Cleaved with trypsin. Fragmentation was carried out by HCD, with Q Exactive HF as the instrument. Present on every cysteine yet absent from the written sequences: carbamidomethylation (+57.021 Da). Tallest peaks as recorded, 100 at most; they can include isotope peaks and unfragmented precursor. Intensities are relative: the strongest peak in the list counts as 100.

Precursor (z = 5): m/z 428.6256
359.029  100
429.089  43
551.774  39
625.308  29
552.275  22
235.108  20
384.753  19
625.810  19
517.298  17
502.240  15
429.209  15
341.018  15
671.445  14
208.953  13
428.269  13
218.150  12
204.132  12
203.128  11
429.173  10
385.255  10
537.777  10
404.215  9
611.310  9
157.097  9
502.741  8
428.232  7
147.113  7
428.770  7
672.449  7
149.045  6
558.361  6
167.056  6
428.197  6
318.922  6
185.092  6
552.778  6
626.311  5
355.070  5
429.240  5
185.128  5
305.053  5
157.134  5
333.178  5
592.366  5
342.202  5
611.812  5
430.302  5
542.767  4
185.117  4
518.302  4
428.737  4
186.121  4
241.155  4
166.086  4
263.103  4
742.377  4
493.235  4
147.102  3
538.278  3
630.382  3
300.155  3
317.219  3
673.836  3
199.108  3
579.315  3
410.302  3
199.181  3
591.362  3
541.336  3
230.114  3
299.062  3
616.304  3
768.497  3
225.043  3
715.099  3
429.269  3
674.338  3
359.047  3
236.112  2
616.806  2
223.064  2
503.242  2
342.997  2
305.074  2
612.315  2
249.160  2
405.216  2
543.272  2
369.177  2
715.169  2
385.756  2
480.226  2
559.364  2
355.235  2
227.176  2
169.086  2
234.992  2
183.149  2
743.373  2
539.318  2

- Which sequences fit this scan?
  SGTHRPHTEVFPYILADAK
Confidence: 0.99

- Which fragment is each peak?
  147.113 (y1), 218.150 (y2), 300.155 (int(LAD)), 333.178 (y3), 404.215 (y4), 405.216 (y4 13C), 493.235 (b9-H2O++), 502.240 (b9++), 502.741 (b9++ 13C), 503.242 (b9++ 13C2), 517.298 (y5), 518.302 (y5 13C), 542.767 (b10-H2O++), 543.272 (b10-H2O++ 13C), 551.774 (b10++), 552.275 (b10++ 13C), 552.778 (b10++ 13C2), 616.304 (b11-H2O++), 616.806 (b11-H2O++ 13C), 625.308 (b11++), 625.810 (b11++ 13C), 626.311 (b11++ 13C2), 630.382 (y6), 673.836 (b12++), 674.338 (b12++ 13C)

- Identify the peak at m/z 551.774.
  The ion at m/z 551.774 is b10++, corresponding to the first 10 residues (SGTHRPHTEV), charge 2+.